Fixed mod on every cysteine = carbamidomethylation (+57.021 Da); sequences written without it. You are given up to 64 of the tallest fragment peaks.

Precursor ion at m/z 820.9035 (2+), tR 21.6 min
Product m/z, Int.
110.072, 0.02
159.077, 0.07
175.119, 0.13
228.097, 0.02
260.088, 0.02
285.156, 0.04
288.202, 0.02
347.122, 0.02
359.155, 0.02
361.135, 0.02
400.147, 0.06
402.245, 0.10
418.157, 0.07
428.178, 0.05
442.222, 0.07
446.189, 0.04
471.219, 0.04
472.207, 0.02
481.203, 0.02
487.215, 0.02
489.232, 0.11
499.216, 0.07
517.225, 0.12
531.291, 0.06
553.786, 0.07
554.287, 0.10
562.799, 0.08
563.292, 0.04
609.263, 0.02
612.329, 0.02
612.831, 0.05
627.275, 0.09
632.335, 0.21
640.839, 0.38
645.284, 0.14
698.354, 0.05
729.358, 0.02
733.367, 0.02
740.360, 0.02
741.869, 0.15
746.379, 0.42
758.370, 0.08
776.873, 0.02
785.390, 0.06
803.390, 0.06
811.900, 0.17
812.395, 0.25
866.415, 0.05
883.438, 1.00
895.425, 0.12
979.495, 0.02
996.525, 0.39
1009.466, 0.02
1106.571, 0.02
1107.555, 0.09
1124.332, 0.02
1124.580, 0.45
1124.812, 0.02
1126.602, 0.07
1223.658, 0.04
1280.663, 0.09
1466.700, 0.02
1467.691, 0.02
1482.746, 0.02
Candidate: ASSDGVQIHNTENIR
Est. probability: 99%
Runners-up: none in contention
Elemental formula: C66H109N23O26 | Explained intensity: 92% | Cleavages seen: 14 of 14 | Protein match: Ankyrin repeat and SOCS box protein 6 (ASB6, Q9NWX5) | Protein positions: 180-194 | Protein's organism: Homo sapiens | Neutral mass: 1639.792 Da | Residues the ladder does not order: none
Peak identities: y7 at 883.438, y9 at 1124.580, y6 at 746.379, y8 at 996.525, y11^2 at 640.839, prec-NH3^2 at 812.395, y5 at 632.335, prec-H2O^2 at 811.900, y13^2 at 741.869, b7 at 645.284, y1 at 175.119, b6 at 517.225, b9 at 895.425, a6 at 489.232, y9-NH3^2 at 554.287, y3 at 402.245, y9-NH3 at 1107.555, y11 at 1280.663, b7-H2O at 627.275, b8 at 758.370, y9^2 at 562.799, y9-H2O^2 at 553.786, y7^2 at 442.222, b5 at 418.157, b2 at 159.077, b6-H2O at 499.216, y4 at 531.291, y14^2 at 785.390, b5-H2O at 400.147, y7-NH3 at 866.415, y12^2 at 698.354, internal GVQ at 285.156, y10 at 1223.658, y6-NH3 at 729.358, b8-H2O at 740.360, b10 at 1009.466, y10^2 at 612.329, y2 at 288.202, b14 M+1 at 1467.691, y8-NH3 at 979.495, y13 at 1482.746, internal SSDG at 347.122, b14 at 1466.700, internal SDGV at 359.155, internal SDG at 260.088, y14-NH3^2 at 776.873, imm H at 110.072, b3-H2O at 228.097, y9-H2O at 1106.571, b4 at 361.135

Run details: Biological source: Homo sapiens. Fragmentation | HCD.